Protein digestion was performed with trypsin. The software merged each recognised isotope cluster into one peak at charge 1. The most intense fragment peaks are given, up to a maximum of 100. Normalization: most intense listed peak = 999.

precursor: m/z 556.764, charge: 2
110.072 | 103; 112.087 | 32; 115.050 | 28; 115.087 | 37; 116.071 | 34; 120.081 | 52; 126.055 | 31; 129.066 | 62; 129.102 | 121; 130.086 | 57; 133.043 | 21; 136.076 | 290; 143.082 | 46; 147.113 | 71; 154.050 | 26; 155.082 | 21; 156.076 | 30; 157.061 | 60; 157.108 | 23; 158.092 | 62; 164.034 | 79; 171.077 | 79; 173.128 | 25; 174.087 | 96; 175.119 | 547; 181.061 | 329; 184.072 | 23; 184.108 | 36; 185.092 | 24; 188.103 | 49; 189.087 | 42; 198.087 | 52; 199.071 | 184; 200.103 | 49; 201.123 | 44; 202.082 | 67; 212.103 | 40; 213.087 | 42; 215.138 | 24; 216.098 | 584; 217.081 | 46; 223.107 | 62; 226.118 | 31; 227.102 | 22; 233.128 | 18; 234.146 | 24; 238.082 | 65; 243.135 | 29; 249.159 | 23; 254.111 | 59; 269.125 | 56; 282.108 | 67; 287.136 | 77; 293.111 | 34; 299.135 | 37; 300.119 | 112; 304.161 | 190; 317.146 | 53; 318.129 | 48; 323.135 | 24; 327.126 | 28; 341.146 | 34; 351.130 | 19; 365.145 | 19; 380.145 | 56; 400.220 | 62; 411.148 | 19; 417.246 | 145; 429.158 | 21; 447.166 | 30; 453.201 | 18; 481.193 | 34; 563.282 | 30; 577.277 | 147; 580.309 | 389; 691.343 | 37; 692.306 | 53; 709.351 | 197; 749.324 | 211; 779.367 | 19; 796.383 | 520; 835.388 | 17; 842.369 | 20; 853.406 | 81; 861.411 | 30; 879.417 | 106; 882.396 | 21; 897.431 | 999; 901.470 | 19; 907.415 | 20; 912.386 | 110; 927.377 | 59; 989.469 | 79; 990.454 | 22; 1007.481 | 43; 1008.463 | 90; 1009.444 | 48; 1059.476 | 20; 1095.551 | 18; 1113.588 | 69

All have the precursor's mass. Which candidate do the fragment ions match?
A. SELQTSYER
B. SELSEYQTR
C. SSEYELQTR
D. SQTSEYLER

(D)

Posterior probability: 0.99
What each peak is: imm. R-NH3 112.087, imm. Y 136.076, y1-H2O 157.108, y1-NH3 158.092, int. TS-H2O 171.077, y1 175.119, a2 188.103, int. TS 189.087, b2-H2O 198.087, b2-NH3 199.071, int. LE-CO 215.138, b2 216.098, int. SE 217.081, int. LE 243.135, y2-NH3 287.136, int. EY 293.111, b3-H2O 299.135, b3-NH3 300.119, y2 304.161, b3 317.146, int. TSE 318.129, int. SEY 380.145, y3-NH3 400.220, y3 417.246, int. TSEY 481.193, y4-NH3 563.282, y4 580.309, y5-H2O 691.343, y5 709.351, y6 796.383, y7-H2O 879.417, y7 897.431, y8-H2O 1007.481, y8-NH3 1008.463